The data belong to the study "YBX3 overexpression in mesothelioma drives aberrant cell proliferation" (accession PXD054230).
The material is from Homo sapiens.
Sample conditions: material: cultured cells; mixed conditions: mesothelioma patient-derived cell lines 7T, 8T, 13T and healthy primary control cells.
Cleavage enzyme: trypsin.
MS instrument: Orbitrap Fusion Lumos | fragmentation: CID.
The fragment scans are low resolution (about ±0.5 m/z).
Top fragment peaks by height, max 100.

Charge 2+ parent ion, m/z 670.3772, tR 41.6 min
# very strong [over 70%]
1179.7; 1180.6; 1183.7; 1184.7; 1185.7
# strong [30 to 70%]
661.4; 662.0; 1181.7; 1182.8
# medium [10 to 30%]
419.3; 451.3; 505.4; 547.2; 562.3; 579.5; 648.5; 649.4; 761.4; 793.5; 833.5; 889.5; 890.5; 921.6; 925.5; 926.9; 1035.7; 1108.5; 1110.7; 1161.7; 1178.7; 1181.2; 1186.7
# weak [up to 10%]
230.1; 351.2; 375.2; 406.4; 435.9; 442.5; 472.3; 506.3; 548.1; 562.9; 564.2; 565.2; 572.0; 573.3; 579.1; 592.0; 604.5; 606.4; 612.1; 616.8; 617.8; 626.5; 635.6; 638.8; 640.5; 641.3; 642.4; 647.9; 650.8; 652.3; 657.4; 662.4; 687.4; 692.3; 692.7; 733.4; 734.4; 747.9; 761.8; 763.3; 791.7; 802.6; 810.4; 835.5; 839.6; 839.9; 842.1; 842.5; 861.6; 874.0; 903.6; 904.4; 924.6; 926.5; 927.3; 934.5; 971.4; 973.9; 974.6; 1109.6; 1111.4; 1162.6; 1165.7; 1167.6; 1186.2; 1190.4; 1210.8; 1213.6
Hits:
1) (tmtpro)-TVTINASSSR | 0.90
PTMs: a TMTpro tag on the N-terminus
Chemical formula: C49[13C]7H99N15[15N]2O20
Calculated monoisotopic mass: 1338.7428 Da
Precursor error: -2.2 ppm
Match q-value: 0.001
Protein: Prostaglandin G/H synthase 2 (PTGS2, P35354)
Protein positions: 576-585
Species: Homo sapiens
Stretches of unproven order: I4-N5
Peak assignments: y7 (734.4) | y8 (835.5) | y9 (934.5) | b1 (406.4) | b2 (505.4) | b3 (606.4) | b5 (833.5) | b6 (904.4) | b9 (1165.7) | y4-17 (419.3) | b7-17 (974.6) | p-18(2+) (661.4) | b2+i (506.3)